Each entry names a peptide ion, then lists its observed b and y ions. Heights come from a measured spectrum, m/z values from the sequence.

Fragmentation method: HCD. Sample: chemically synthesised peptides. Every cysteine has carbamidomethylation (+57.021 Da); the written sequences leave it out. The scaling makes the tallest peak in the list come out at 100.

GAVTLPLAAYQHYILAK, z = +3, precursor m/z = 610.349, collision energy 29
129.066 <2.0> b2
147.113 <3.0> y1
218.150 <5.0> y2
228.134 <6.0> b3
329.182 <6.0> b4
331.234 <5.0> y3
442.266 <3.0> b5
444.318 <2.0> y4
518.285 <1.0> y8(2+)
553.803 <2.0> y9(2+)
589.322 <12.0> y10(2+)
607.381 <3.0> y5
645.864 <6.0> y11(2+)
694.390 <100.0> y12(2+)
744.440 <4.0> y6
750.932 <15.0> y13(2+)
801.456 <13.0> y14(2+)
850.990 <3.0> y15(2+)
872.499 <5.0> y7
1035.562 <7.0> y8
1106.599 <8.0> y9
1177.636 <10.0> y10
1290.720 <2.0> y11
1387.773 <4.0> y12

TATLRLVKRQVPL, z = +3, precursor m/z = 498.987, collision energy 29
173.092 <16.0> b2
229.155 <36.0> y2
520.340 <2.0> b9(2+)
554.869 <1.0> y9(2+)
584.370 <10.0> b10(2+)
611.411 <12.0> y10(2+)
612.383 <3.0> y5
633.904 <52.0> b11(2+)
656.409 <2.0> b6
661.935 <100.0> y11(2+)
697.454 <34.0> y12(2+)
740.478 <4.0> y6

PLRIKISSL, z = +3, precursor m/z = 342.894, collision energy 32
132.102 <100.0> y1
211.144 <42.0> b2
219.134 <21.0> y2
304.716 <27.0> b5(2+)
367.245 <43.0> b3
408.769 <28.0> y7(2+)
465.311 <32.0> y8(2+)
480.329 <19.0> b4
608.424 <38.0> b5

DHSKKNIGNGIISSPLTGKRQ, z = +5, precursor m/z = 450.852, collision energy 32
127.050 <2.0> b2(2+)
147.076 <16.0> y1
216.140 <1.0> y3(2+)
253.093 <38.0> b2
295.174 <2.0> y5(2+)
303.178 <5.0> y2
340.125 <4.0> b3
351.181 <2.0> b10(3+)
351.716 <5.0> y6(2+)
400.243 <100.0> y7(2+)
412.225 <4.0> b7(2+)
431.272 <2.0> y3
440.735 <5.0> b8(2+)
443.759 <37.0> y8(2+)
487.275 <77.0> y9(2+)
488.294 <25.0> y4
497.757 <4.0> b9(2+)
526.268 <57.0> b10(2+)
543.817 <47.0> y10(2+)
582.810 <19.0> b11(2+)
589.342 <45.0> y5
639.352 <2.0> b12(2+)
702.426 <16.0> y6
712.406 <2.0> y20(3+)
799.478 <27.0> y7
880.464 <2.0> b8
886.510 <4.0> y8
973.543 <5.0> y9
974.534 <3.0> b19(2+)

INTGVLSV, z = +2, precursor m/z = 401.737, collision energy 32
118.086 <91.0> y1
205.118 <100.0> y2
228.134 <35.0> b2
485.272 <21.0> b5
598.356 <9.0> b6
685.388 <7.0> b7
689.383 <22.0> y7

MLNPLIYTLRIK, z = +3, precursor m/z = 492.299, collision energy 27
147.113 <2.0> y1
245.132 <24.0> b2
260.197 <2.0> y2
315.719 <1.0> y5(2+)
359.175 <10.0> b3
397.250 <7.0> y6(2+)
416.298 <3.0> y3
453.792 <4.0> y7(2+)
456.228 <3.0> b4
510.334 <5.0> y8(2+)
529.382 <6.0> y4
558.861 <81.0> y9(2+)
569.312 <6.0> b5
615.882 <100.0> y10(2+)
630.430 <18.0> y5
672.424 <44.0> y11(2+)
682.396 <3.0> b6
793.493 <43.0> y6
906.577 <22.0> y7
1019.661 <4.0> y8
1116.714 <4.0> y9

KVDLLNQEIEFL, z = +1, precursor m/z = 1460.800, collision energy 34
228.171 <4.0> b2
279.170 <4.0> y2
343.198 <20.0> b3
408.213 <3.0> y3
456.282 <21.0> b4
569.366 <56.0> b5
650.340 <3.0> y5
683.409 <37.0> b6
778.398 <3.0> y6
811.467 <40.0> b7
940.510 <100.0> b8
1053.594 <67.0> b9
1182.636 <57.0> b10
1329.705 <29.0> b11

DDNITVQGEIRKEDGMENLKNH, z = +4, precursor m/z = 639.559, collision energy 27
156.077 <32.0> y1
231.061 <9.0> b2
270.120 <3.0> y2
345.104 <26.0> b3
398.215 <1.0> y3
458.188 <7.0> b4
471.727 <2.0> y8(2+)
559.236 <3.0> b5
590.625 <9.0> y15(3+)
621.310 <7.0> b11(2+)
625.342 <5.0> y5
633.311 <32.0> y16(3+)
666.334 <28.0> y17(3+)
685.357 <3.0> b12(2+)
700.016 <100.0> y18(3+)
737.711 <16.0> y19(3+)
775.725 <18.0> y20(3+)
885.425 <6.0> y7
949.463 <7.0> y16(2+)

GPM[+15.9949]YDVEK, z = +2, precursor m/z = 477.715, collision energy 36
147.113 <100.0> y1
155.081 <46.0> b2
276.155 <60.0> y2
302.117 <22.0> b3
375.224 <58.0> y3
449.205 <36.0> y7(2+)
465.180 <4.0> b4
490.251 <37.0> y4
580.207 <11.0> b5
653.314 <55.0> y5
800.349 <26.0> y6

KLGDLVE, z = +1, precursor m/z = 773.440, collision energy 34
148.060 <23.3> y1
242.186 <30.2> b2
247.129 <30.2> y2
299.208 <25.6> b3
414.235 <100.0> b4
527.319 <69.8> b5
626.387 <81.4> b6

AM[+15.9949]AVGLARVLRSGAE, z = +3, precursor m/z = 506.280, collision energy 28
148.060 <1.0> y1
219.080 <15.0> b2
290.117 <6.0> b3
479.775 <1.0> y9(2+)
564.828 <25.0> y11(2+)
614.362 <24.0> y12(2+)
649.872 <100.0> b13(2+)
723.398 <5.0> y14(2+)

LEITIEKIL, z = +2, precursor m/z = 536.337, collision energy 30
132.102 <11.0> y1
243.134 <100.0> b2
245.186 <5.0> y2
308.207 <1.0> y5(2+)
356.218 <8.0> b3
358.731 <2.0> y6(2+)
373.281 <12.0> y3
415.273 <6.0> y7(2+)
457.266 <15.0> b4
470.789 <2.0> b8(2+)
502.324 <16.0> y4
570.350 <3.0> b5
615.408 <20.0> y5
716.455 <45.0> y6
827.487 <12.0> b7
829.539 <44.0> y7
940.571 <15.0> b8
958.582 <10.0> y8